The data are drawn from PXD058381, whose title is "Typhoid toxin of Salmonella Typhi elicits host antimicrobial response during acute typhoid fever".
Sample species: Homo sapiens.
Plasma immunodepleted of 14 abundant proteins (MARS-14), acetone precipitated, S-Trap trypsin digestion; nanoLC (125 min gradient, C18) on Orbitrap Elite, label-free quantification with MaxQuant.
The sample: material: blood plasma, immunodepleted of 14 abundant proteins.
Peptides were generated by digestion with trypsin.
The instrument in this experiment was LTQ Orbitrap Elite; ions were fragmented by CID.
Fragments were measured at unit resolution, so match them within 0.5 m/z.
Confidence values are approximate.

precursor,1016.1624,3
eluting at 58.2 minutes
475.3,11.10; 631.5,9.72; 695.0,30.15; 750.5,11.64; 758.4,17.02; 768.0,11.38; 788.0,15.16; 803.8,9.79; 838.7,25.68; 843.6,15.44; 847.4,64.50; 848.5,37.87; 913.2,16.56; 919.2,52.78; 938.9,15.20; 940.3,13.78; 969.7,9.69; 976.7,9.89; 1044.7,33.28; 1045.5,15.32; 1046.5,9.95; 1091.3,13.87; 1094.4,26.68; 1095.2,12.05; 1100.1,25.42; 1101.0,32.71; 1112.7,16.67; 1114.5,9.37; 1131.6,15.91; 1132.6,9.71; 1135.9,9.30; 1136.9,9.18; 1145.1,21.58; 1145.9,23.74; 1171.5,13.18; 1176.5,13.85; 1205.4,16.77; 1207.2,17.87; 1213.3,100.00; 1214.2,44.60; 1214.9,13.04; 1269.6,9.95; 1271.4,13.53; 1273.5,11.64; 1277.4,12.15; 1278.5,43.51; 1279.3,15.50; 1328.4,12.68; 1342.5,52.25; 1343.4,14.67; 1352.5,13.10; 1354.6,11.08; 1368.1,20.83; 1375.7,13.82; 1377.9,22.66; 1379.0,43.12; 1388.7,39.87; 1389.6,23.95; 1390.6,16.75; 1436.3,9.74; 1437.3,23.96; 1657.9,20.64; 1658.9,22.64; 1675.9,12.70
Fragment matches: 475.3: y3 | 750.5: y5 | 847.4: y6 | 1131.6: y8 | 1388.7: y10 | 695.0: y10++ | 788.0: y12++ | 1675.9: y13 | 838.7: y13++ | 938.9: y15++ | 1044.7: y17++ | 1094.4: y18++ | 1213.3: y20++ | 1342.5: y22++ | 1377.9: y23++ | 919.2: y23+++ | 758.4: b6 | 1657.9: b15 | 1100.1: b19++ | 1368.1: b23++ | 1436.3: b24++ | 1114.5: y8-NH3 | 1273.5: y9-H2O | 1091.3: b19-H2O++ | 1277.4: b22-H2O++ or y21++ | 848.5: y6 iso1 | 1132.6: y8 iso1 | 1389.6: y10 iso1 | 1658.9: b15 iso1
Peptide: YKAEEHTVVLTVTGEPC(cam)HFPFQYHR with an M+1 precursor
Match confidence: probable
Molecular formula: C139H201N37O39S
Matched intensity: 56%
Protein: Coagulation factor XII (F12, P00748)
Protein's organism: Homo sapiens